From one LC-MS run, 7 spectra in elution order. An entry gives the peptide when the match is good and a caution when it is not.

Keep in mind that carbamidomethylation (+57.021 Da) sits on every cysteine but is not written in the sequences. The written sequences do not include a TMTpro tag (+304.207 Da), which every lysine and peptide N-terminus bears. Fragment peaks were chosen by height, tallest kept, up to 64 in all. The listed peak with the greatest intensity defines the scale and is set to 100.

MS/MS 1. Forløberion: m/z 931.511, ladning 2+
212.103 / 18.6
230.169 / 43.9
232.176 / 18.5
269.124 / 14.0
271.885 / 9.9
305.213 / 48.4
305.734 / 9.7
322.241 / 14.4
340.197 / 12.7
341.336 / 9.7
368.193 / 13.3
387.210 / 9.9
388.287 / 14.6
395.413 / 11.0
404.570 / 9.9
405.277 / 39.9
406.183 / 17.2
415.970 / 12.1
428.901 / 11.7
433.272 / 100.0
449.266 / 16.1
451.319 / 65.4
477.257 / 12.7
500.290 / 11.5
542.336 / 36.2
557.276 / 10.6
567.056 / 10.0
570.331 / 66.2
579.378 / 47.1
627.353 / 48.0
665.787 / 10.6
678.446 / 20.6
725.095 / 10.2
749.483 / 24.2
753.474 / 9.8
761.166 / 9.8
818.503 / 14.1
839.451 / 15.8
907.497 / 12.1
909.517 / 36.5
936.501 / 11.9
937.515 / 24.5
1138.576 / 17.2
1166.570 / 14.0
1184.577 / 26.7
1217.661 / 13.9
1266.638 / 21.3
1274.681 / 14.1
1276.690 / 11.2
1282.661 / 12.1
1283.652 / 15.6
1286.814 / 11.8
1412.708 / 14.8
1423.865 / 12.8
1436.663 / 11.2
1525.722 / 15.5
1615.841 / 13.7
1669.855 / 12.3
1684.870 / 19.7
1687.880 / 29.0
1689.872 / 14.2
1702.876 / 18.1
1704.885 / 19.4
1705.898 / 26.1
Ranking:
- QHGP(+15.99)NVCAVQK (confidence 70%)
Identified fragments: cleaved tag (305.213), a1 (405.277), b1 (433.272), y1 (451.319), b6++ (477.257), a2 (542.336), b7++ (557.276), b2 (570.331), y2 (579.378), b3 (627.353), y3 (678.446), y4 (749.483), y5 (909.517), b8-H2O (1166.570), b8 (1184.577), b9 (1283.652)

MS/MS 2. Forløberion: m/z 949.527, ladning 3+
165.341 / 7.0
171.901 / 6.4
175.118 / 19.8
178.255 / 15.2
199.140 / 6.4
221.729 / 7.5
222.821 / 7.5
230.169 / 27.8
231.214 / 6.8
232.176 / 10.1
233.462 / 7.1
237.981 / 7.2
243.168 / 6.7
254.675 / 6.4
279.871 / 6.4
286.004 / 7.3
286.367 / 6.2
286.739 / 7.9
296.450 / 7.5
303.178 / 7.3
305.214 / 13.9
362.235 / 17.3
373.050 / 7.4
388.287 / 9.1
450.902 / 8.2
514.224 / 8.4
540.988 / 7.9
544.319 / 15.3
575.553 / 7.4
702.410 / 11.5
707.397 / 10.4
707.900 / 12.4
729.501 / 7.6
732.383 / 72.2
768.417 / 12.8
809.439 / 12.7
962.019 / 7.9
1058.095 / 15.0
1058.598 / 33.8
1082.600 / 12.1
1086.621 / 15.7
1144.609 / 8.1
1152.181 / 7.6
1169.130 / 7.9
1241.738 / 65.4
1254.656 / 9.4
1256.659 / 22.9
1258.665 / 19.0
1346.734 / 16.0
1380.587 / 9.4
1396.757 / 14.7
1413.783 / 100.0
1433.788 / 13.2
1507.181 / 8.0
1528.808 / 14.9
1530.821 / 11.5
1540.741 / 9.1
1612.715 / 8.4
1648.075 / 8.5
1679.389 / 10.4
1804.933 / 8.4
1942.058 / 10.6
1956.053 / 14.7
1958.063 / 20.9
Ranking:
- GPTGDPGKN(+0.98)GDKGHAGLAGAR (confidence 90%)
Source protein: Collagen alpha-2(I) chain (COL1A2, P08123)
Identified fragments: y1 (175.118), y3 (303.178), cleaved tag (305.214), b1 (362.235), y6 (544.319), DPGK internal (702.410), y12++ (707.397), y12++ iso1 (707.900), b5 (732.383), y9 (809.439), y16++ (1058.095), y16++ iso1 (1058.598), y10 (1241.738), y12-NH3 (1396.757), y12 (1413.783), b9 (1433.788), y13 (1528.808)

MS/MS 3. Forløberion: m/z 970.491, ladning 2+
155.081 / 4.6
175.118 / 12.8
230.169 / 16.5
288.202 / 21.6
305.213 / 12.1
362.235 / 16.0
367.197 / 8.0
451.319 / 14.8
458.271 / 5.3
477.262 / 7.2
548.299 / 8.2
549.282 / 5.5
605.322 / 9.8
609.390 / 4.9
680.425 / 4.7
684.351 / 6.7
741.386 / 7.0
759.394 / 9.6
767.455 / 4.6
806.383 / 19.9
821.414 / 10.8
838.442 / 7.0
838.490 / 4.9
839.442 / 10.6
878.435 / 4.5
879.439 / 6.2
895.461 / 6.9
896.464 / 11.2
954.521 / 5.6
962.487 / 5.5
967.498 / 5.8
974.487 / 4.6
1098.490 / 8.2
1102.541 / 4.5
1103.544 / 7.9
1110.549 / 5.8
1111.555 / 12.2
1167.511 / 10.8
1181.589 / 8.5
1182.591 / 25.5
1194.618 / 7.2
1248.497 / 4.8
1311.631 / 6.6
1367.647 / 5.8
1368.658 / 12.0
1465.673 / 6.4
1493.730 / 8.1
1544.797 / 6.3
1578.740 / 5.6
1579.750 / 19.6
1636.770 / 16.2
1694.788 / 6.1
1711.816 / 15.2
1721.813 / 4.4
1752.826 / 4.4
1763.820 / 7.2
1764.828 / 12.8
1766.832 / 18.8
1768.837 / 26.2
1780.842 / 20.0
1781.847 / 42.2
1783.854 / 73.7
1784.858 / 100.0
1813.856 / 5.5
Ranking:
- GPNGEAGSAGPP(+15.99)GP(+15.99)P(+15.99)GLR (confidence 65%)
- GPNGEAGSAGP(+15.99)P(+15.99)GPP(+15.99)GLR (confidence 5%)
Identified fragments, taking the likeliest candidate: y1 (175.118), y2 (288.202), cleaved tag (305.213), b1 (362.235), y4 (458.271), y7 (741.386), b5 (759.394), y8-NH3 (821.414), y8 (838.442), y9-NH3 (878.435), y9 (895.461), b8 (974.487), b10 (1102.541), y12 (1110.549), y13 (1181.589), y15 (1367.647), b14-NH3 (1465.673), y17 (1578.740)

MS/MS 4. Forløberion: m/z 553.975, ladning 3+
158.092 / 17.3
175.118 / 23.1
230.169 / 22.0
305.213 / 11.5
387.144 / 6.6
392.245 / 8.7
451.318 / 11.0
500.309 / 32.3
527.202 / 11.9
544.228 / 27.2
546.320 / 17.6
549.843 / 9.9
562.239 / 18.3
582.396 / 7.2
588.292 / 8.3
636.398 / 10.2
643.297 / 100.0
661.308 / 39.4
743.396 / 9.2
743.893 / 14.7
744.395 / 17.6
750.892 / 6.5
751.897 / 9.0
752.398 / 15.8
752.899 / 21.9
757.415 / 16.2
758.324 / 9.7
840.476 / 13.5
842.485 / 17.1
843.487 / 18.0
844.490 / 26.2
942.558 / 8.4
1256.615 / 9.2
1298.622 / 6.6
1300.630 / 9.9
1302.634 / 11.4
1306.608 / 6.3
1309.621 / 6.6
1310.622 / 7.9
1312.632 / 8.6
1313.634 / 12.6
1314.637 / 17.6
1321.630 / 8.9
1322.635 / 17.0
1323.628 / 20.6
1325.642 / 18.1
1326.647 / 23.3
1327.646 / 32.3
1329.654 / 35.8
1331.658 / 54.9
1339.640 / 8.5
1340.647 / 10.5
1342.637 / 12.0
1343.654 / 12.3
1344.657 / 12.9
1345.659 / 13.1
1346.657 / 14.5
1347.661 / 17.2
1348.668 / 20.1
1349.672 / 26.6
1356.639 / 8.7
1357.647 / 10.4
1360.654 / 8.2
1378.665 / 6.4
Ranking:
- KFDVP(+15.99)CGGR (confidence 35%)
Identified fragments: y1-NH3 (158.092), y1 (175.118), cleaved tag (305.213), b3++ (500.309), b4++ (549.843), y5 (562.239), y6 (661.308), b8++ (743.396), b8++ iso1 (743.893), b8++ iso2 (744.395), y7-H2O (758.324)

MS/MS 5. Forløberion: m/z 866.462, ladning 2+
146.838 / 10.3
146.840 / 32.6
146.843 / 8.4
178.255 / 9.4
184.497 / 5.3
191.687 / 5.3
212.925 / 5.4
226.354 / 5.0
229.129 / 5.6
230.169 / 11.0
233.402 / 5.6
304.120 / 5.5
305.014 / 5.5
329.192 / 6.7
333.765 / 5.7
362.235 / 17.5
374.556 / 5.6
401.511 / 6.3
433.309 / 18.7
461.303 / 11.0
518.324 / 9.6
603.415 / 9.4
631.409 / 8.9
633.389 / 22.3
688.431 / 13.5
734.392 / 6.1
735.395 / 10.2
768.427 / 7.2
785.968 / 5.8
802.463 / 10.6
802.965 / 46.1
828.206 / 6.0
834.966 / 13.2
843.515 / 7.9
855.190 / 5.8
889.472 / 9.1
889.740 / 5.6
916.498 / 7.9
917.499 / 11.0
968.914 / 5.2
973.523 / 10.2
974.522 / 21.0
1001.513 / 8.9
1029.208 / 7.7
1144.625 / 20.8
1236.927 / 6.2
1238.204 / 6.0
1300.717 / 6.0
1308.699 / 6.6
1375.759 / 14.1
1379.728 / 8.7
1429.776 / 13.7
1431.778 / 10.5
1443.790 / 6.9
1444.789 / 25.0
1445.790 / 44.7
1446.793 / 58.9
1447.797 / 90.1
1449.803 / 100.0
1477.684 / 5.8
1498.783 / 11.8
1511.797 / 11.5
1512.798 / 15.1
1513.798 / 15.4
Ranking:
- GVGLGP(+15.99)GPMGLM(+15.99)GPR (confidence 15%)
- GVGLGP(+15.99)GPM(+15.99)GLMGPR (confidence 10%)
- GVGLGP(+15.99)GP(+15.99)MGLMGPR (confidence 5%)
Identified fragments, taking the likeliest candidate: y3 (329.192), b1 (362.235), a2 (433.309), b2 (461.303), b3 (518.324), a4 (603.415), b4 (631.409), b5 (688.431)

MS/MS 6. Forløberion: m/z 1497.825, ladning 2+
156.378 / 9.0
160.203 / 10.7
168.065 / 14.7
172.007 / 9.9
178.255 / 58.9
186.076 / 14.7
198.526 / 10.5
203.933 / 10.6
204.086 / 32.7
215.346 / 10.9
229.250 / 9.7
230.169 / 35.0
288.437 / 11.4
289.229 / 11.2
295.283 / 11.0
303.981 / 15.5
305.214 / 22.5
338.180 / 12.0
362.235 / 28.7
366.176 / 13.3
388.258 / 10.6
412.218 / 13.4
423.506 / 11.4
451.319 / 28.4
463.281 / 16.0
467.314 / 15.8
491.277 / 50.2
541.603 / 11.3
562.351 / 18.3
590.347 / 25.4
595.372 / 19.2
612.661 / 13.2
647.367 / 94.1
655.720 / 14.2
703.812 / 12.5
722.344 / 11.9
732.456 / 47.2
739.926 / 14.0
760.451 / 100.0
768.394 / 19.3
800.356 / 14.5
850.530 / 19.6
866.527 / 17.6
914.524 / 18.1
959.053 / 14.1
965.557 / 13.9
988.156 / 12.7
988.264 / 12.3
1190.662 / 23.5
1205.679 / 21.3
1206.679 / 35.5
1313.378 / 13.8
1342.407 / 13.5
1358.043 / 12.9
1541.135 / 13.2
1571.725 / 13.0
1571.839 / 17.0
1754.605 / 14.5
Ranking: unassigned

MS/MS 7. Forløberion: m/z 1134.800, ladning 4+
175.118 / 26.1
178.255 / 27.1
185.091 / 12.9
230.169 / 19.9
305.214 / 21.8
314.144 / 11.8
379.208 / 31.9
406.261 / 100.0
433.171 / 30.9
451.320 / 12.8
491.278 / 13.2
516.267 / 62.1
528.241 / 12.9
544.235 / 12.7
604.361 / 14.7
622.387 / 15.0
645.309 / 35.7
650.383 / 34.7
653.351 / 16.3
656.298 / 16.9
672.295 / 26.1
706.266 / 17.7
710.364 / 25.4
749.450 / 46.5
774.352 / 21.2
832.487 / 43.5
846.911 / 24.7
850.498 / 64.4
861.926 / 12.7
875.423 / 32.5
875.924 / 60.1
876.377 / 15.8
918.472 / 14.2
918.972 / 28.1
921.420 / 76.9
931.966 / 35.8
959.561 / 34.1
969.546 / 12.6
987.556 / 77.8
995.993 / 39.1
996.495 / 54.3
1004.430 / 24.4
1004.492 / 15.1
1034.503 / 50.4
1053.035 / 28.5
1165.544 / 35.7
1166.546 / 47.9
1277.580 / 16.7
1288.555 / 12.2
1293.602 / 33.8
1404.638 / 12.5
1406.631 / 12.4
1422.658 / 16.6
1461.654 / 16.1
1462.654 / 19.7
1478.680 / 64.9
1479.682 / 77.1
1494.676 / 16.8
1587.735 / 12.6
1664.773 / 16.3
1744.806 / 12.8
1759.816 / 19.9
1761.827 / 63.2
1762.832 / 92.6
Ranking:
- TPFVTHPGYDTGN(+0.98)GIQLP(+15.99)GTSGQQPSVGQQMIFEEHGFR (confidence 99%)
Source protein: Fibronectin (FN1, P02751)
Identified fragments: y1 (175.118), PS internal (185.091), cleaved tag (305.214), GQQ internal (314.144), y3 (379.208), b1 (406.261), PGYD internal (433.171), y4 (516.267), P(+15.99)GTSGQ internal (544.235), a3 (622.387), y5 (645.309), b3 (650.383), b10++ (710.364), b4 (749.450), y6 (774.352), b5-H2O (832.487), b13++ (846.911), b5 (850.498), b14++ (875.423), b14++ iso1 (875.924), y7 (921.420), b15++ (931.966), a6 (959.561), b6-H2O (969.546), b6 (987.556), b16++ (995.993), b16++ iso1 (996.495), y8 (1034.503), y9 (1165.544), y9 iso1 (1166.546), y10 (1293.602), y11-NH3 (1404.638), y12-NH3 (1461.654), y12-NH3 iso1 (1462.654), y12 (1478.680), y12 iso1 (1479.682), y14 (1664.773), y15-NH3 (1744.806), y15 (1761.827), y15 iso1 (1762.832)

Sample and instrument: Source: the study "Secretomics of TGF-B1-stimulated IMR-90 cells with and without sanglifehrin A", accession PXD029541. This one is from Homo sapiens. Conditions of this sample: strain: IMR-90; material: lung fibroblast culture supernatant (secretome); method: TMT multiplexed, Orbitrap Fusion Lumos; extract: tryptic peptides. Proteins were digested with trypsin.